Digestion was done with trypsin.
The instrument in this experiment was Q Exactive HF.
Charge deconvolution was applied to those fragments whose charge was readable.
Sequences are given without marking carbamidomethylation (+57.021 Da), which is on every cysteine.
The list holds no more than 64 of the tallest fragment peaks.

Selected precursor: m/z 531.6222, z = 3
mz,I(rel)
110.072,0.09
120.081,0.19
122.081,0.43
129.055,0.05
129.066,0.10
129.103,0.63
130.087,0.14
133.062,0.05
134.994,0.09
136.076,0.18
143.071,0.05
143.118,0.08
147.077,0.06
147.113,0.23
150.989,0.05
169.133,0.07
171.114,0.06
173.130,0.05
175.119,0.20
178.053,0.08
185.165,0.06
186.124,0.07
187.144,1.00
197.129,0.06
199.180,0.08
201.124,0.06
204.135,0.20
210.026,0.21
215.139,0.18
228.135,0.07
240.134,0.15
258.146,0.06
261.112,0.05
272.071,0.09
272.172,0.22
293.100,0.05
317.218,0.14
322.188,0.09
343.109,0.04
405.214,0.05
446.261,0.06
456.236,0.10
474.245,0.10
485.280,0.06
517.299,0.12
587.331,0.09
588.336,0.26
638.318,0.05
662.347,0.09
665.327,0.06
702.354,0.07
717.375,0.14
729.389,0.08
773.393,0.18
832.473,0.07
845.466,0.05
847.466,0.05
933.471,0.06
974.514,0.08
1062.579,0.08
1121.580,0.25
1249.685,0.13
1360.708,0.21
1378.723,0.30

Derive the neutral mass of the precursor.
Computed: 1591.845 Da. Method: (m/z − 1.00728) × 3.

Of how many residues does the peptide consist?
It has 14 residues.

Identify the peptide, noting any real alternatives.
TIEKFEKEAAELGK, 0.99

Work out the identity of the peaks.
imm F at 120.08, y1-H2O at 129.10, y1-NH3 at 130.09, int. LG-CO at 143.12, y1 at 147.11, int. LG at 171.11, y2-H2O at 186.12, a2 at 187.14, b2-H2O at 197.13, y2 at 204.14, b2 at 215.14, int. EK-H2O at 240.13, int. EK at 258.15, y3 at 317.22, int. EKF at 405.21, y4 at 446.26, y5 at 517.30, y6 at 588.34, y7 at 717.38, y8 at 845.47, y9 at 974.51, y10 at 1121.58, y11 at 1249.69, y12-H2O at 1360.71, y12 at 1378.72